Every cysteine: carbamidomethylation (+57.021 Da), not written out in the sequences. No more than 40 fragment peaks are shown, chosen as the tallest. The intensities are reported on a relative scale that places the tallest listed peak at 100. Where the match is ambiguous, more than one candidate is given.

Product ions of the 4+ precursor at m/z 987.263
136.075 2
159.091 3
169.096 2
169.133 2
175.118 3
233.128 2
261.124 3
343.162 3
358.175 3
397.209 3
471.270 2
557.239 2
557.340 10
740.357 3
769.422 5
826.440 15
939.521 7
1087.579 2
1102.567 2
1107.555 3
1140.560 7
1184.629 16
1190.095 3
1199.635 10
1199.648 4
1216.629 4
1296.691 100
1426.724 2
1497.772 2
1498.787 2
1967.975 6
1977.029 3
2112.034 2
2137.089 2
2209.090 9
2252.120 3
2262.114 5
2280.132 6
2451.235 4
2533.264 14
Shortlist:
#1 APVECPSLGPVPHRPPFEPGSAVATVPPYLGPDTPALR - 90%
PTMs: only the fixed ones; Formula: C180H277N47O51S; Backbone bonds with an ion: 16 of 37
Peak labels:
136.075 2 Imm-Y
159.091 3 unassigned
169.096 2 b2
169.133 2 unassigned
175.118 3 y1
233.128 2 int(PY-CO)
261.124 3 int(PY)
343.162 3 unassigned
358.175 3 int(PPY)
397.209 3 b4
471.270 2 unassigned
557.239 2 b5
557.340 10 y5
740.357 3 unassigned
769.422 5 y7
826.440 15 y8
939.521 7 y9
1087.579 2 unassigned
1102.567 2 unassigned
1107.555 3 b11
1140.560 7 b22++
1184.629 16 unassigned
1190.095 3 b23++
1199.635 10 unassigned
1199.648 4 y11
1216.629 4 b24-H2O++
1296.691 100 y12
1426.724 2 unassigned
1497.772 2 b14
1498.787 2 b14 isotope
1967.975 6 b18
1977.029 3 unassigned
2112.034 2 unassigned
2137.089 2 unassigned
2209.090 9 b21
2252.120 3 a22
2262.114 5 b22-H2O
2280.132 6 b22
2451.235 4 unassigned
2533.264 14 b25-H2O

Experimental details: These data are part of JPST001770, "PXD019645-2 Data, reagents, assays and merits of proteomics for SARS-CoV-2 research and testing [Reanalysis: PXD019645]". Enzyme used for proteolysis: trypsin. Run on Orbitrap Fusion Lumos.